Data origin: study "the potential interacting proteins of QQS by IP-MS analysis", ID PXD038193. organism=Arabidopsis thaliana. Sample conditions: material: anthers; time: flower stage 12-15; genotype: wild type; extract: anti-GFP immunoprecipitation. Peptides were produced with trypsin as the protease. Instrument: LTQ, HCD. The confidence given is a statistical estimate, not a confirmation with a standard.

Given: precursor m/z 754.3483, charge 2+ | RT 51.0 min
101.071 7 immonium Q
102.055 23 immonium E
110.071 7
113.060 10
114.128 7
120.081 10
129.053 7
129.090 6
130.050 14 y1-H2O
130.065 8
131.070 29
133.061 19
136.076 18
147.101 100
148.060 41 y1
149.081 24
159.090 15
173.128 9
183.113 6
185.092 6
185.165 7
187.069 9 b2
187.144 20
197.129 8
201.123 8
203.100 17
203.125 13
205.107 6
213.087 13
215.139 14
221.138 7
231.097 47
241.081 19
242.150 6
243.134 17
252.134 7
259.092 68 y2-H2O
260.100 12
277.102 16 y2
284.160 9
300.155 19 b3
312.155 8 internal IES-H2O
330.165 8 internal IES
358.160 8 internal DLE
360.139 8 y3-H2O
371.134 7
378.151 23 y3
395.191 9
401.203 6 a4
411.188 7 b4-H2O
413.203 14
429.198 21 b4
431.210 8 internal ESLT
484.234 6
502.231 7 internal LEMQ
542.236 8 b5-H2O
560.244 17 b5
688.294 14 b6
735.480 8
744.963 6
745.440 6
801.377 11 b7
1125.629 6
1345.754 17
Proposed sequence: ADLEMQIESLTEE
Certainty: firm, 99%
Next best: none close
PTMs: none | Monoisotopic mass: 1506.6760 Da | Error: +4.0 ppm | Bond coverage: 9 of 12 | Organism: Homo sapiens | Observed mass: 1506.682 Da | Cleavage: one end was not made by the enzyme | Order not shown by the fragments: A1-D2, E8-L10